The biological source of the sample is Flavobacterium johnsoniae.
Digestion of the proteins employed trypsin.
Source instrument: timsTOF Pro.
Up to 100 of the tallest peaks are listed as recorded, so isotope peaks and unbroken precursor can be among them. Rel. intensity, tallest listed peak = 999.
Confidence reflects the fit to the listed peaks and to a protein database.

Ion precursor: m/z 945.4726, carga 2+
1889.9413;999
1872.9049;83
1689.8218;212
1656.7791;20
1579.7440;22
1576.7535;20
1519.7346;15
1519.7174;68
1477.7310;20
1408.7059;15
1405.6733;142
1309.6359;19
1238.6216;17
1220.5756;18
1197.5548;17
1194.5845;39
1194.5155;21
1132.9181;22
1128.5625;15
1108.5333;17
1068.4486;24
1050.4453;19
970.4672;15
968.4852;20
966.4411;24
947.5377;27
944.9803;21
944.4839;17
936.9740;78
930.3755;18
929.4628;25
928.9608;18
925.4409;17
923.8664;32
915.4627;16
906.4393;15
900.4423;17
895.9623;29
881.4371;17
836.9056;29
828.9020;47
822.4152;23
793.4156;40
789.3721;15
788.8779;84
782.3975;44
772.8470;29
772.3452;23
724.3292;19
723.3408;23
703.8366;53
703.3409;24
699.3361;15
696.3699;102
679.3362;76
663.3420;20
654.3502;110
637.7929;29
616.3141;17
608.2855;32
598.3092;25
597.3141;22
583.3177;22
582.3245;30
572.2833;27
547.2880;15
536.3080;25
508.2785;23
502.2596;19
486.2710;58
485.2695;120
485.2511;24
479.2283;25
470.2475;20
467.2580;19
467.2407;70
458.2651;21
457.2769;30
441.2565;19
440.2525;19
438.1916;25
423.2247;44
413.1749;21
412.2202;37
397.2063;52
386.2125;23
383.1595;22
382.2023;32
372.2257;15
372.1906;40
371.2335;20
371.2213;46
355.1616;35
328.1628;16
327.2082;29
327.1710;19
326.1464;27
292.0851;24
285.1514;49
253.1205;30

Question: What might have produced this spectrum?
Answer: TVIGNPNPEWQGSLYSK
How sure: high, 99%
Also possible: -

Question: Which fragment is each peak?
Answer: 397.2063 -> y3, 597.3141 -> y5, 654.3502 -> y6, 782.3975 -> y7, 968.4852 -> y8, 1194.5845 -> y10, 1405.6733 -> y12, 703.3409 -> y12²⁺, 1519.7174 -> y13, 1576.7535 -> y14, 788.8779 -> y14²⁺, 1689.8218 -> y15, 371.2335 -> b4, 485.2695 -> b5, 582.3245 -> b6, 696.3699 -> b7, 793.4156 -> b8, 1108.5333 -> b10, 1656.7791 -> b15, 836.9056 -> y15-NH3²⁺, 467.2580 -> b5-H2O, 679.3362 -> b7-NH3, 457.2769 -> a5, 936.9740 -> precursor-NH3²⁺, 1889.9413 -> precursor, 326.1464 -> NPN internal, 486.2710 -> b5+i

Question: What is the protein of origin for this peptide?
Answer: TonB-linked outer membrane protein, SusC/RagA family (SAMN05444388_10710, A0A1M5QGJ0), residues 862 to 878.